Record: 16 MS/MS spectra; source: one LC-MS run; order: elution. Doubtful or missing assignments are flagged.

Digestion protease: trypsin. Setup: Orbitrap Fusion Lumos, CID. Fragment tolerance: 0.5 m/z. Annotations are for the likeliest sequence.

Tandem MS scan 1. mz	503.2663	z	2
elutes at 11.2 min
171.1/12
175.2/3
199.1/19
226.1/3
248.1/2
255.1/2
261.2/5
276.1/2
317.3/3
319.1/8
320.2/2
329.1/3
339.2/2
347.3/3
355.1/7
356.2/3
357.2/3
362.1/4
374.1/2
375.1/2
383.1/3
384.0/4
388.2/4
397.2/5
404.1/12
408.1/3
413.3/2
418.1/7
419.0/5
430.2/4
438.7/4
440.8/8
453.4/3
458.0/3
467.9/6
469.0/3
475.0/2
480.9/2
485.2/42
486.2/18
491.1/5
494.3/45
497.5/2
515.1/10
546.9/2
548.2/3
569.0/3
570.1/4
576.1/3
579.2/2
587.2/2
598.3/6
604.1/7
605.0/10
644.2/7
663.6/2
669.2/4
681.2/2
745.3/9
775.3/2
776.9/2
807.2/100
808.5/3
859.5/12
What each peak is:
276.1: y2+
418.1: y4+
515.1: y5+
644.2: y6+
807.2: y7+
404.1: y7++
199.1: b2+
362.1: b3+
491.1: b4+
329.1: y3-H2O+
570.1: b5-H2O+
171.1: a2+
494.3: p-H2O++
Peptide call: VVYEPAAEK
Probability: 0.99
Modifications: none
Error: +0.2 ppm

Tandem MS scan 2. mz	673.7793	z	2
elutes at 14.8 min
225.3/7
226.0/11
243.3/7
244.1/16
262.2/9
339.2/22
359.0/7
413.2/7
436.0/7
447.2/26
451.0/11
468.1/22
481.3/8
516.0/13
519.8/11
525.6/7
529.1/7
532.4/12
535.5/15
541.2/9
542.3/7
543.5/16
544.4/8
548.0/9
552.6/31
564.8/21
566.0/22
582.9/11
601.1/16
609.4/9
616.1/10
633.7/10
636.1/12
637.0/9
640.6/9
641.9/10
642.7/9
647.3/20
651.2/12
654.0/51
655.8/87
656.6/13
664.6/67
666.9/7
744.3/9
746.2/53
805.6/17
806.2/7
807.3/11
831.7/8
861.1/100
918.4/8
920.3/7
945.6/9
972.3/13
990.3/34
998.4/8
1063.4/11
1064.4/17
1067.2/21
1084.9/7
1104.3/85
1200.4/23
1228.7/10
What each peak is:
262.2: y2+
447.2: y4+
746.2: y6+
861.1: y7+
990.3: y8+
1104.3: y9+
552.6: y9++
609.4: y10++
601.1: b5+
1200.4: b10+
244.1: y2-H2O+
972.3: y8-H2O+
339.2: b3-H2O+
468.1: b4-H2O+
1067.2: b9-H2O+
664.6: p-H2O++
Peptide call: EINEDAC[Nethylmaleimide]NADK
Probability: 0.98
Modifications: N-ethylmaleimide on C7
Error: -1.2 ppm

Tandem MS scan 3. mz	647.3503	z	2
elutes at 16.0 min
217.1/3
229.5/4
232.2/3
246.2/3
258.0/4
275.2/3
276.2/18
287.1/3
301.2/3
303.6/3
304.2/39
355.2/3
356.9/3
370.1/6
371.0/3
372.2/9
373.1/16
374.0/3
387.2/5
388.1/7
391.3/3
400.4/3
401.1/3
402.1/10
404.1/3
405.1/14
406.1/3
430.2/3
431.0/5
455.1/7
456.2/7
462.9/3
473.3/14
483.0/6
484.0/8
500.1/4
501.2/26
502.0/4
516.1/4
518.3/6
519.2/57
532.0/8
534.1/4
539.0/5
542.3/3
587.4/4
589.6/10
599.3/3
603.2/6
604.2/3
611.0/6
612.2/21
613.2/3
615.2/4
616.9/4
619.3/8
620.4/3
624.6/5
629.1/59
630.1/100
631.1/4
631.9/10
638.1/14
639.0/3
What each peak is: none
Peptide call: none found

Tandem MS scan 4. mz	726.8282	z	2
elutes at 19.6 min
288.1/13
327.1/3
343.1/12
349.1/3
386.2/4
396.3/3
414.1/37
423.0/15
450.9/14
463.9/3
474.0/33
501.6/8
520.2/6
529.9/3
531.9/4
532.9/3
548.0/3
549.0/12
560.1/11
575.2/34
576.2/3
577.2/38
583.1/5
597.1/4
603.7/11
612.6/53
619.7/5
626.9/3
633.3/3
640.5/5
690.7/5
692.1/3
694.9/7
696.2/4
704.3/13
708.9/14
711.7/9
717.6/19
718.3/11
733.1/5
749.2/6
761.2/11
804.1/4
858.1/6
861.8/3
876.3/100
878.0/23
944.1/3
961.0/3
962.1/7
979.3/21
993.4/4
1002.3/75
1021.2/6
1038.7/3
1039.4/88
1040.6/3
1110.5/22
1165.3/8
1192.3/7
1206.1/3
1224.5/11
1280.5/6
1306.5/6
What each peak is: none
Peptide call: unidentified

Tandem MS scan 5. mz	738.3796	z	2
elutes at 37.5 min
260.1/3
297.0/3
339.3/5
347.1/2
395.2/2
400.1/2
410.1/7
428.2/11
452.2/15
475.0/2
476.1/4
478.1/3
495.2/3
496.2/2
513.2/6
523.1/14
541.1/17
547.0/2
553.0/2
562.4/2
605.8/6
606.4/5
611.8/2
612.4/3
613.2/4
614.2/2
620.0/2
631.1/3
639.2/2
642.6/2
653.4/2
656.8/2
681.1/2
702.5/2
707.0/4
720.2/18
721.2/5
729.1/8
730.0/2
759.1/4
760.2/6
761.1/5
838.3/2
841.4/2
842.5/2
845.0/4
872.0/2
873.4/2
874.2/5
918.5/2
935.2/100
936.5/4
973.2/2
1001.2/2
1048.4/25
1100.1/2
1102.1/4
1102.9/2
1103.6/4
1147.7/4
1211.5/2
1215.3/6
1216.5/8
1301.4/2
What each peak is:
476.1: y4+
620.0: y6+
935.2: y9+
1048.4: y10+
428.2: b5+
541.1: b6+
1215.3: b13+
1216.5: y12-H2O+
410.1: b5-H2O+
523.1: b6-H2O+
400.1: a5+
513.2: a6+
729.1: p-H2O++
Peptide call: IGASVIPMSSGNTNK
Probability: 0.99
Modifications: none
Error: -0.2 ppm

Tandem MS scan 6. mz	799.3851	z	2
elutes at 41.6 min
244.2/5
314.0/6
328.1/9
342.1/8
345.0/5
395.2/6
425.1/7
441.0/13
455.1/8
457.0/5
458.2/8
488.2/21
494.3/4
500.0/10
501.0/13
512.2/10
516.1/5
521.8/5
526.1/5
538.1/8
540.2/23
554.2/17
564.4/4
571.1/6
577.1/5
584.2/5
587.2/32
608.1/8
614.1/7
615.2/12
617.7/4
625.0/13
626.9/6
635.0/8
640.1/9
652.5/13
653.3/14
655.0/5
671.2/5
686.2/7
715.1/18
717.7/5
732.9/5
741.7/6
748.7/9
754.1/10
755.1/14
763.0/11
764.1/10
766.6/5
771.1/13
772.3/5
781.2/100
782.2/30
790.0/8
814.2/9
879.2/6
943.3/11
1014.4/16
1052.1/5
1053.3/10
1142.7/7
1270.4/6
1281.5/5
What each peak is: none
Peptide call: unknown

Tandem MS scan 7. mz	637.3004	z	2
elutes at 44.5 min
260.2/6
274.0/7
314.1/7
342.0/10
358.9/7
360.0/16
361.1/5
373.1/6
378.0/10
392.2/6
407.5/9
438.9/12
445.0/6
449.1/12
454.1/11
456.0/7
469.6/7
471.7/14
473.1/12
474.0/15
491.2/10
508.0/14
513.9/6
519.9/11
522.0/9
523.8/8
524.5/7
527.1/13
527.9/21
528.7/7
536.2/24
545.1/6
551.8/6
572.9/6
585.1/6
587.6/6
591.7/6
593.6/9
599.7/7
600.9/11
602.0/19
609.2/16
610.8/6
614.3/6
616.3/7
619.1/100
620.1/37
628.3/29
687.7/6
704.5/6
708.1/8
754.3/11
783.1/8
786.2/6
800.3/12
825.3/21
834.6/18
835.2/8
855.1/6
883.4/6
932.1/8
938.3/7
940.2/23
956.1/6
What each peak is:
438.9: y3+
754.3: y6+
825.3: y7+
940.2: y8+
527.1: y9++
449.1: b4+
519.9: b5+
835.2: b8+
628.3: p-H2O++
Peptide call: YGLDADSIYEK
Probability: 0.75

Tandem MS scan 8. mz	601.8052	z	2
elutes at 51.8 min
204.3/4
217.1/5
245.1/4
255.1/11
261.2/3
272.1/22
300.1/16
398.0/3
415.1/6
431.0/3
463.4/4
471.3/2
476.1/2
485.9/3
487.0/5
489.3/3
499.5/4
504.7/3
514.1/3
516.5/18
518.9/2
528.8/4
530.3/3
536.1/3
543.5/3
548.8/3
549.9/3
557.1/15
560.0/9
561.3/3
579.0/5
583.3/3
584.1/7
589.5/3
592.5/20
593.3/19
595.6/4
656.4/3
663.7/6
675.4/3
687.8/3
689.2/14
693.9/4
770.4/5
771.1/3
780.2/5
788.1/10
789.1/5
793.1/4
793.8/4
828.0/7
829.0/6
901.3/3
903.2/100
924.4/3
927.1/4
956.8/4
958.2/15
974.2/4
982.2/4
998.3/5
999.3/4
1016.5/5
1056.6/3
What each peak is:
431.0: y4+
560.0: y5+
689.2: y6+
788.1: y7+
903.2: y8+
1016.5: y9+
300.1: b2+
415.1: b3+
514.1: b4+
1056.6: b9+
998.3: y9-H2O+
272.1: a2+
592.5: p-H2O++
789.1: y7+ M+1
Peptide call: WIDVEENIGK
Probability: 0.95
Modifications: none
Error: -1.7 ppm

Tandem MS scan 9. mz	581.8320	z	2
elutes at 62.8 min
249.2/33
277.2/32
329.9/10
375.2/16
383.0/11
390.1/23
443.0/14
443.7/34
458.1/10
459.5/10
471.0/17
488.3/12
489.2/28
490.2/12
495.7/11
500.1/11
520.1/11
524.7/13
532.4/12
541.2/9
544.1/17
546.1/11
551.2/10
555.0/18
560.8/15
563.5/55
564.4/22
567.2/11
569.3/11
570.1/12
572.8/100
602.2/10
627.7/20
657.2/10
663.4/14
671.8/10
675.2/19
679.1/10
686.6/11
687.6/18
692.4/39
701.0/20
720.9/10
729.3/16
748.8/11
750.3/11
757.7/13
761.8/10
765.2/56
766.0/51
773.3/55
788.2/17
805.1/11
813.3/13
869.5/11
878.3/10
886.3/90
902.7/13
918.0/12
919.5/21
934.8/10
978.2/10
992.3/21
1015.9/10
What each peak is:
375.2: y3+
489.2: y4+
602.2: y5+
773.3: y7+
886.3: y8+
443.7: y8++
277.2: b2+
390.1: b3+
788.2: b7+
657.2: b6-NH3+
249.2: a2+
572.8: p-H2O++
490.2: y4+ M+1
Peptide call: LYLGNLNSLR
Probability: 0.70

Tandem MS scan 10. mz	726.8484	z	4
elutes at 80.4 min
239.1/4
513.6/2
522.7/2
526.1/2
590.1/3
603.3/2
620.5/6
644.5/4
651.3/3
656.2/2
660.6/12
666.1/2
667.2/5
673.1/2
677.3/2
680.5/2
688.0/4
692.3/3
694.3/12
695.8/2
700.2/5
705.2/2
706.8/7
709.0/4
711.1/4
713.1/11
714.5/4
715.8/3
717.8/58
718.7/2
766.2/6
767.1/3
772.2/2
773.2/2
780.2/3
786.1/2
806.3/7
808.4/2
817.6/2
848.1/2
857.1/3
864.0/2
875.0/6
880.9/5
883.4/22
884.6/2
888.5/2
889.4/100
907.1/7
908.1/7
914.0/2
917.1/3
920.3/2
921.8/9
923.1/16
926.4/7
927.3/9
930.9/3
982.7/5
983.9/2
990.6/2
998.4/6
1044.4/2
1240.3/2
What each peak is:
705.2: y7+
806.3: y8+
1044.4: y10+
522.7: y10++
923.1: y23+++
239.1: b2+
930.9: b14++
883.4: y22-H2O+++
921.8: b14-H2O++
660.6: b15-H2O+++
889.4: y22+++ or y9-H2O+
Peptide call: HTPFFDNYRPQFYFHTTDVTGSVK
Probability: 0.95
Modifications: none
Error: -0.8 ppm

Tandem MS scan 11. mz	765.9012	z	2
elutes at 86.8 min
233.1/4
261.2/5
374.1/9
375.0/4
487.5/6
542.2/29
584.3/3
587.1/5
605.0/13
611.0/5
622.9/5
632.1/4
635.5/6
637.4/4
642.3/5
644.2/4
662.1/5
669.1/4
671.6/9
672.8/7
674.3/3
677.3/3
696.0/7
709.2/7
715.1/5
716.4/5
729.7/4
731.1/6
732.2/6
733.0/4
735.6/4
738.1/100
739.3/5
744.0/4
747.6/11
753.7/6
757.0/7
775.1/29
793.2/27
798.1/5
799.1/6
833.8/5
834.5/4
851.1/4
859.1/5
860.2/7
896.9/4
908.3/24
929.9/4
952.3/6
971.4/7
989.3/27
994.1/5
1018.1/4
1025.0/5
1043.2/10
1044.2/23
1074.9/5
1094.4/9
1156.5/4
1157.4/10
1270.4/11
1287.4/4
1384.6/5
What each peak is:
542.2: y5+
738.1: y7+
908.3: y9+
1094.4: y10+
671.6: y12++
793.2: b7+
989.3: b9+
1287.4: b12+
1384.6: b13+
605.0: b5-H2O+
662.1: b6-H2O+
775.1: b7-H2O+
971.4: b9-H2O+
1270.4: b12-NH3+
739.3: y7+ M+1
Peptide call: TSFTWGIPVPSNPK
Probability: 0.99
Modifications: none
Error: +0.0 ppm

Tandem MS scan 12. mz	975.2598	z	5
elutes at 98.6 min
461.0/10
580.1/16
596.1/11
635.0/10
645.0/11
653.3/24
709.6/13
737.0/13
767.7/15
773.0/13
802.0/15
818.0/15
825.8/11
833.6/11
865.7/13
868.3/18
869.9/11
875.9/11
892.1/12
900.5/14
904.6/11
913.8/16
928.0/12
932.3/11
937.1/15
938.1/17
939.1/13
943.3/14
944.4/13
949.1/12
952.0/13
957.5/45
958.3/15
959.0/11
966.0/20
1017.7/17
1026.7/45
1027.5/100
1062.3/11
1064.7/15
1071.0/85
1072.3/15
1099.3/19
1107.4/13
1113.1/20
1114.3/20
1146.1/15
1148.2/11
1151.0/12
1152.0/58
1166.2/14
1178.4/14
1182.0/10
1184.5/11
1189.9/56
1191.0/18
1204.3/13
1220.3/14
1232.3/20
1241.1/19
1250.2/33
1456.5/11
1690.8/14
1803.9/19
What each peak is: none
Peptide call: unidentified

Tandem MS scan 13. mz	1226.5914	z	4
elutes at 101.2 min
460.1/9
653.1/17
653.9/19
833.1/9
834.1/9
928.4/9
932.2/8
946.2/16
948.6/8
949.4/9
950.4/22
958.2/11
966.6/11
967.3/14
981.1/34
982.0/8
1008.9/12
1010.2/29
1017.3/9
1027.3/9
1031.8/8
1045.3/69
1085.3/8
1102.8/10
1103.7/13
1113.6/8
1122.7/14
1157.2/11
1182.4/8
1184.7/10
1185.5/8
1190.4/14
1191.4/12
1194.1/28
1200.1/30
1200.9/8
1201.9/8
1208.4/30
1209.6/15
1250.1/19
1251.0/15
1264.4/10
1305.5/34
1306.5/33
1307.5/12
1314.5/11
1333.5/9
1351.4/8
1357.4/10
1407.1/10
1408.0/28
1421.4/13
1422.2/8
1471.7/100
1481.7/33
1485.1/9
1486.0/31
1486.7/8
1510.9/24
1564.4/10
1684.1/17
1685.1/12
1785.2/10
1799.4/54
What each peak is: none
Peptide call: unknown

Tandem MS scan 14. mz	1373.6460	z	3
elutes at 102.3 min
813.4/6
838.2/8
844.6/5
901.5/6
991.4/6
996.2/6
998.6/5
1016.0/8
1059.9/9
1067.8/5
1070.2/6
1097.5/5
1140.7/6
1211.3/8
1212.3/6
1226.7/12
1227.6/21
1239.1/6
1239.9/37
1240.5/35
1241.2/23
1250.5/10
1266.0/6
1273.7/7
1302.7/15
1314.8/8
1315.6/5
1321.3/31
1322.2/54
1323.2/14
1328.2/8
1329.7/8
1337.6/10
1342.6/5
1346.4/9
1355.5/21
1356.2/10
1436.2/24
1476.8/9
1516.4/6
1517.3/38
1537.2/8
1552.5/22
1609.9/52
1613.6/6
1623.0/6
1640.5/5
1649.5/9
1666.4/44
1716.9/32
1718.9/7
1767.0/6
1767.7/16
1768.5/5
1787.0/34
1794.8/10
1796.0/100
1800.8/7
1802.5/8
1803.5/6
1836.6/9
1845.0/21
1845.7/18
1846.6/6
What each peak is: none
Peptide call: unassigned

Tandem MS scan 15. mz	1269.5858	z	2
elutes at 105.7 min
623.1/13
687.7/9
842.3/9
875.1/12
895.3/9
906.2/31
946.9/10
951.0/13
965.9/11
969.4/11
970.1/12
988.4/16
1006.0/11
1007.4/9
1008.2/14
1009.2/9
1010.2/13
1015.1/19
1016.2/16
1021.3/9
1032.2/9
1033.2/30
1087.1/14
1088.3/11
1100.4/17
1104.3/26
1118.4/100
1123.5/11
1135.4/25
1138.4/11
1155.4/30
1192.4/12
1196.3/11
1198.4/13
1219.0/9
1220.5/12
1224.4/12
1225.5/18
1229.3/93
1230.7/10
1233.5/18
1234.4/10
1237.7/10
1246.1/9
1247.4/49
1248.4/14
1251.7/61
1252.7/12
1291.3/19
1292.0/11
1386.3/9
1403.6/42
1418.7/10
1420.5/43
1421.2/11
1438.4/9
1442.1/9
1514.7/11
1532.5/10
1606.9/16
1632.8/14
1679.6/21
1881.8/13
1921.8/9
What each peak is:
623.1: y5+
906.2: y8+
1021.3: y9+
1118.4: y10+
1247.4: y11+
1403.6: y13+
1532.5: y14+
1679.6: y15+
1921.8: y17+
1135.4: b10+
1192.4: b11+
1291.3: b12+
1420.5: b13+
1632.8: b15+
1100.4: y10-H2O+
988.4: b9-H2O+
1248.4: y11+ M+1
Peptide call: EAGMEVELFEGVEPDPSVETVM[Oxidation]K
Probability: 0.90
Modifications: oxidation on M22
Error: +0.7 ppm

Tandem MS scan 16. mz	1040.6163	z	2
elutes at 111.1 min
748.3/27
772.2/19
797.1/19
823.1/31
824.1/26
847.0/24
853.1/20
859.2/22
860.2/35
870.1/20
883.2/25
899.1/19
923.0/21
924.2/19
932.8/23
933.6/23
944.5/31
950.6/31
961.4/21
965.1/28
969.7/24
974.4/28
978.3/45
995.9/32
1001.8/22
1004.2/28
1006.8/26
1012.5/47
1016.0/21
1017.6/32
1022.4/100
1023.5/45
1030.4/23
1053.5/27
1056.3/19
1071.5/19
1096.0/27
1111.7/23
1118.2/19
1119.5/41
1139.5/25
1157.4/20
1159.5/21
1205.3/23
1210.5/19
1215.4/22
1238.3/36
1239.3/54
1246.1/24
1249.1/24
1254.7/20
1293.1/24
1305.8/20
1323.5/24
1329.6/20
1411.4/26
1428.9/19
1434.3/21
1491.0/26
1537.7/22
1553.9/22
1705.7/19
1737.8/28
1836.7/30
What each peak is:
899.1: y9+
1012.5: y10+
1111.7: y11+
1210.5: y12+
1323.5: y13+
1537.7: y15+
870.1: b9+
1737.8: b18+
1836.7: b19+ or y19-NH3+
Peptide call: LITSGAVDLVVIDSVAALVPK
Probability: 0.65